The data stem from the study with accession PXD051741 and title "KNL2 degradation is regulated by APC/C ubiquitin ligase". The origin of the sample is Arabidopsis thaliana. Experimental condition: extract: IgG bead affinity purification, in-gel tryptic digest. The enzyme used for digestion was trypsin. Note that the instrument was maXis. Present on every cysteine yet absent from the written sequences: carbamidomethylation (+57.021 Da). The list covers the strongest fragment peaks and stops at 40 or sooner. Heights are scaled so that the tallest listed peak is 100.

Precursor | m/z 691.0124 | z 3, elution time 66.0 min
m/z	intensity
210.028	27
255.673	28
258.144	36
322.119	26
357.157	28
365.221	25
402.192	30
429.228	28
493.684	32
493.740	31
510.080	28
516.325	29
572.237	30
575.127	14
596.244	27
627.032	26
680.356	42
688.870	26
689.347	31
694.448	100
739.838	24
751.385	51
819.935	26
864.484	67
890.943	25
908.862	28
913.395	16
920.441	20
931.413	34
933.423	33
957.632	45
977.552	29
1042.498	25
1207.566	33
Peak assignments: 680.36 -> y6, 751.39 -> y7, 864.48 -> y8, 977.55 -> y9, 931.41 -> b10, 1207.57 -> b12, 258.14 -> y2-H2O, 913.40 -> b10-H2O
Interpretation: TGGDDVSVAEYLIATFVGEK [0.90]
Modifications: none | Formula: C92H143N21O33 | Mass error: -0.2 ppm | Bond coverage: 5 of 19 | Measured neutral mass: 2070.015 Da